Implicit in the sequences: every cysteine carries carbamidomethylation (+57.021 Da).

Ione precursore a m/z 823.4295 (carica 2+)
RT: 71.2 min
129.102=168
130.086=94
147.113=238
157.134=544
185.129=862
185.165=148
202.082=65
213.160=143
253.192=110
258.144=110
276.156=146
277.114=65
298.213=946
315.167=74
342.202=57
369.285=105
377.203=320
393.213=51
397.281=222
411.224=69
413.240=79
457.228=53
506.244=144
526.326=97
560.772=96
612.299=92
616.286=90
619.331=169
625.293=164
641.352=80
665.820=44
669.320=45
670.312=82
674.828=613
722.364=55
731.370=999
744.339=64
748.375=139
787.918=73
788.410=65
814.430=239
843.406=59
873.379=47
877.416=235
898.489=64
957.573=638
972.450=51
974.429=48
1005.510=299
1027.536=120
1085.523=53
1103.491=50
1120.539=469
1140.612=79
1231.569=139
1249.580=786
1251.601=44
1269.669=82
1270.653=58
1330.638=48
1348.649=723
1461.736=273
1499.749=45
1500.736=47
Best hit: AIIDIEKDETWNAK (0.75)
Observed mass: 1644.844 Da
Marked peaks: 129.10 y1-H2O, 130.09 y1-NH3, 147.11 y1, 157.13 a2, 185.13 b2, 258.14 internal-EK, 298.21 b3, 315.17 y3-NH3, 342.20 internal-IID, 413.24 b4, 526.33 b5, 560.77 y9^2, 619.33 y5, 665.82 y11-H2O^2, 674.83 y11^2, 722.36 y12-H2O^2, 731.37 y12^2, 748.38 y6, 787.92 y13^2, 814.43 precursor-H2O^2, 898.49 b8, 1027.54 b9, 1103.49 y9-NH3, 1120.54 y9, 1330.64 y11-H2O, 1348.65 y11, 1461.74 y12, 1499.75 b13

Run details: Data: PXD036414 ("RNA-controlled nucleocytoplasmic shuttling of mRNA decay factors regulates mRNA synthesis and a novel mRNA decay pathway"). The biological source of the sample is Saccharomyces cerevisiae. The sample: treatment: anti-FLAG pull-down (bait Xrn1-FLAG); extract: SDS-PAGE in-gel tryptic digest. Digested with trypsin. Fragmentation was carried out by HCD, with Q Exactive as the instrument.